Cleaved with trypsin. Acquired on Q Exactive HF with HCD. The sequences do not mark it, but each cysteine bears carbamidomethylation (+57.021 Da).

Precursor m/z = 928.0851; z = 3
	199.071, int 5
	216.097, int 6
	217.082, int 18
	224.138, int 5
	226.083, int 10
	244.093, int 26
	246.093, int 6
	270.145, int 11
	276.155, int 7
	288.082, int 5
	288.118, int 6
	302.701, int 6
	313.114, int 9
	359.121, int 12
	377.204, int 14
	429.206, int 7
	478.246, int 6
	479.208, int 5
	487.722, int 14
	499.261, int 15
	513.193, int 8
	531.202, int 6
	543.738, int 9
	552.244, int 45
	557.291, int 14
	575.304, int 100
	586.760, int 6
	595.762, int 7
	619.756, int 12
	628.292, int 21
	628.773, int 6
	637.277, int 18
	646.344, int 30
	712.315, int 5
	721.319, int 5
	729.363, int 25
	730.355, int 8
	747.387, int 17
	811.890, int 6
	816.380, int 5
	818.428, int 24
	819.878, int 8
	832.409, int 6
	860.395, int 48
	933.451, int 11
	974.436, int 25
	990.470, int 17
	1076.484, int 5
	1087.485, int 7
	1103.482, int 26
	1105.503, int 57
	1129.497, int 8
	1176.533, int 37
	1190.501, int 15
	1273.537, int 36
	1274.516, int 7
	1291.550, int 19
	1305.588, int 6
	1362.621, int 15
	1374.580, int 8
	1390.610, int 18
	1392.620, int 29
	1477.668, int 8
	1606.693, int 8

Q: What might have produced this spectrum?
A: RNLDETMNESTVSEAN(deam)GDATAPTTEK [99%]

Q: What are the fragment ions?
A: y2 276.155; y3 377.204; y4 478.246; y5 575.304; y6 646.344; y7 747.387; y8 818.428; y9 933.451; y10 990.470; y11 1105.503; y12 1176.533; y13 1305.588; y14 1392.620; b4 499.261; b5 628.292; b6 729.363; b7 860.395; b8 974.436; b8²⁺ 487.722; b9 1103.482; b9²⁺ 552.244; b10 1190.501; b10²⁺ 595.762; b11 1291.550; b12 1390.610; b13 1477.668; b14 1606.693; y5-H2O 557.291; y7-NH3 730.355; y11-H2O 1087.485; y14-H2O 1374.580; b6-NH3 712.315; b8-NH3²⁺ 479.208; b9-NH3²⁺ 543.738; b10-H2O²⁺ 586.760; b11-H2O 1273.537; b11-NH3 1274.516; b11-H2O²⁺ 637.277; ES-H2O internal 199.071; NE-CO internal 216.097; ES internal 217.082; NE-H2O internal 226.083; NE internal 244.093; MN internal 246.093; TAP internal 270.145; N(deam)GD internal 288.082; SEA internal 288.118; AN(deam)GD internal 359.121

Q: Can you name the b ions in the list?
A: b4, b5, b6, b7, b8, b9, b10, b11, b12, b13 and b14.

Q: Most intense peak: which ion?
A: At m/z 575.304 the ion is y5, which denotes the last 5 residues (PTTEK), charge 1+.

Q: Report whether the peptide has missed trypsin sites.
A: The enzyme failed to cut after R1, giving a count of 1.